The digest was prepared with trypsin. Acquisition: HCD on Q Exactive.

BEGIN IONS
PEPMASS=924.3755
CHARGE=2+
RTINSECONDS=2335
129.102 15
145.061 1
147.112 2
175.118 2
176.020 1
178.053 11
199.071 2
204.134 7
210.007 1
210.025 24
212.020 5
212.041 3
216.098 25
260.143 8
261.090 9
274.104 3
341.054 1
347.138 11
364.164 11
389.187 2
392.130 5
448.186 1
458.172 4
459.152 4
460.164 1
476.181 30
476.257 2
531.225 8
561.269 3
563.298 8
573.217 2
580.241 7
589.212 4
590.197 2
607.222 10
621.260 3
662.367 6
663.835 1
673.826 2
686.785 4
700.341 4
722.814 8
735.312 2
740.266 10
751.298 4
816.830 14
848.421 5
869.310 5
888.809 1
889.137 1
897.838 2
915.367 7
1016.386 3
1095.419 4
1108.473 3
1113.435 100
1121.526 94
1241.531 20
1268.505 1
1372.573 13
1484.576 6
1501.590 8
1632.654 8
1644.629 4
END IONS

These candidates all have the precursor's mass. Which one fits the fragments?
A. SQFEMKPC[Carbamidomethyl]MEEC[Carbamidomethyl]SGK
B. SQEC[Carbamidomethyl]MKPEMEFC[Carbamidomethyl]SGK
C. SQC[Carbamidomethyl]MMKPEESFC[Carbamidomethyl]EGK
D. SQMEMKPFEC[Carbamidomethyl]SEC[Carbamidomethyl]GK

Which one? D, SQMEMKPFEC[Carbamidomethyl]SEC[Carbamidomethyl]GK.

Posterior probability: 99%
Ions assigned: y9 = 1113.435 | b4 = 476.181 | b2 = 216.098 | y10 = 1241.531 | y1-H2O = 129.102 | y13^2 = 816.830 | y11 = 1372.573 | b3 = 347.138 | y3 = 364.164 | b5 = 607.222 | y6 = 740.266 | ME internal = 261.090 | y13 = 1632.654 | y12 = 1501.590 | MK internal = 260.143 | precursor-H2O^2 = 915.367 | y5 = 580.241 | y2 = 204.134 | b12 = 1484.576 | y7 = 869.310 | MEM internal = 392.130 | y12^2 = 751.298 | b5-H2O = 589.212 | b4-NH3 = 459.152 | b13 = 1644.629 | y11^2 = 686.785 | b4-H2O = 458.172 | y9-H2O = 1095.419 | b9 = 1108.473 | y8 = 1016.386 | y10^2 = 621.260 | b6 = 735.312 | b2-NH3 = 199.071 | EMK internal = 389.187 | y1 = 147.112 | b5-NH3 = 590.197 | a4 = 448.186 | b10 = 1268.505